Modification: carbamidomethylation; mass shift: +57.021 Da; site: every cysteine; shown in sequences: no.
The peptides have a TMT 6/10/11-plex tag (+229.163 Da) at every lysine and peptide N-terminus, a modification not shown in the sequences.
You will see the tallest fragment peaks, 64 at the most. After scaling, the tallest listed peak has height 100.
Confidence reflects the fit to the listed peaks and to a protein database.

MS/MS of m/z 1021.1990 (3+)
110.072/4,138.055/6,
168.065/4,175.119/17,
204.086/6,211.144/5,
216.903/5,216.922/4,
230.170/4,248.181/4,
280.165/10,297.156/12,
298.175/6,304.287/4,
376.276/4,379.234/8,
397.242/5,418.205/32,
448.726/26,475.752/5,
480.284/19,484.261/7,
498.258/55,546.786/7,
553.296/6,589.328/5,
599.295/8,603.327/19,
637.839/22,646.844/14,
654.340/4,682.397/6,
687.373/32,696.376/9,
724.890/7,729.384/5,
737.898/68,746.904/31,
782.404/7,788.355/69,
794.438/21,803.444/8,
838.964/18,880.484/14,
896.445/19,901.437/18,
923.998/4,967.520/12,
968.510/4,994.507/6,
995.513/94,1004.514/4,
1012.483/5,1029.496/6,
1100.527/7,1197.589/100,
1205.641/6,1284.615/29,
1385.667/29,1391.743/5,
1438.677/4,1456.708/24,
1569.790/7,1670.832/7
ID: GEHTQNVPLSVTLATSPAQLPSADGADR (secure, 99%)
Modifications: only the fixed ones | Precursor mass error: +2.4 ppm | Share of listed intensity explained: 89% | Bond coverage: 20 of 27 | Taxon: Rattus norvegicus
Fragment matches:
ion	m/z
H immonium	110.072
y1	175.119
int PL	211.144
whole tag	230.170
int PLS-H2O	280.165
int PAQ	297.156
int PLS	298.175
int VPLS	397.242
y4	418.205
b6++	448.726
b7++	498.258
b8++	546.786
b3	553.296
y12++	599.295
b9++	603.327
b10-H2O++	637.839
b10++	646.844
b4	654.340
b11-H2O++	687.373
b11++	696.376
b12-H2O++	737.898
b12++	746.904
b5	782.404
y8	788.355
b13-H2O++	794.438
b13++	803.444
b14++	838.964
b15-H2O++	880.484
b6	896.445
y9	901.437
b16-H2O++	923.998
a7	967.520
b7	995.513
y10-NH3	1012.483
y10	1029.496
y11	1100.527
y12	1197.589
b9	1205.641
y13	1284.615
y14	1385.667
b11	1391.743
y15-H2O	1438.677
y15	1456.708
y16	1569.790
y17	1670.832

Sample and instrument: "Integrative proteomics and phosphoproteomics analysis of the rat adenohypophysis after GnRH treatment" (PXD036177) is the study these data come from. Sample organism: Rattus norvegicus. Recorded for this sample: material: adenohypophysis; multiplexed conditions: negative control and GnRH (gonadorelin) treated. Digestion enzyme: trypsin. The measurements used Q Exactive HF as the mass spectrometer and HCD for fragmentation.